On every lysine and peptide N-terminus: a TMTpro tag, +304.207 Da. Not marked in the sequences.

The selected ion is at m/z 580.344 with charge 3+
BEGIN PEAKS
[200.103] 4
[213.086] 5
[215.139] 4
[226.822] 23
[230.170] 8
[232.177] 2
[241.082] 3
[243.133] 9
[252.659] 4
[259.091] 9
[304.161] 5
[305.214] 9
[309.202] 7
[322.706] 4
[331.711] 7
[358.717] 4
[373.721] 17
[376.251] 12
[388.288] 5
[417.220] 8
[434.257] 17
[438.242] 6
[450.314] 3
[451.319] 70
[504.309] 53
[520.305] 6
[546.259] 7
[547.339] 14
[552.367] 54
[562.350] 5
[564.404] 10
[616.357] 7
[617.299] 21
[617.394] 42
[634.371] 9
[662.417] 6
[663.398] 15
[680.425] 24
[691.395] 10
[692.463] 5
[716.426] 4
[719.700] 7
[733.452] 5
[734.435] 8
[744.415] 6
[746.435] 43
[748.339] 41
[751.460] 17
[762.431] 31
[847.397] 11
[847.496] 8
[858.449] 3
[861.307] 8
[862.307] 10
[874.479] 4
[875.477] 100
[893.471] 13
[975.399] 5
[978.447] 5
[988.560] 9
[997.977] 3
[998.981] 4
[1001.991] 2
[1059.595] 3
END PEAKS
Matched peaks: 451.319 [y(1) +K]; 552.367 [y(2) +T]; 680.425 [y(3) +Q]; 751.460 [y(4) +A]; 376.251 [b(1) +A]; 504.309 [b(2) +Q]; 617.394 [b(3) +L]; 746.435 [b(4) +Q[+0.9840]]; 875.477 [b(5) +E]; 988.560 [b(6) +I]; 1059.595 [b(7) +A]; 662.417 [y(3)-H2O]; 663.398 [y(3)-NH3]; 331.711 [y(3)-H2O²⁺]; 733.452 [y(4)-H2O]; 734.435 [y(4)-NH3]; 858.449 [b(5)-NH3]; 200.103 [internal AQ]; 215.139 [internal LQ[+0.9840]-CO]; 241.082 [internal Q[+0.9840]E-H2O]; 243.133 [internal LQ[+0.9840]]; 259.091 [internal Q[+0.9840]E]; 305.214 [cleaved tag]
Best hit: AQLQ[+0.9840]EIAQTK (high, 99%)
Chemical formula: C64[13C]14H133N15[15N]4O24
Matched intensity: 58%

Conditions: The peptides result from digestion with trypsin. Mass spectrometer used: Orbitrap Fusion Lumos.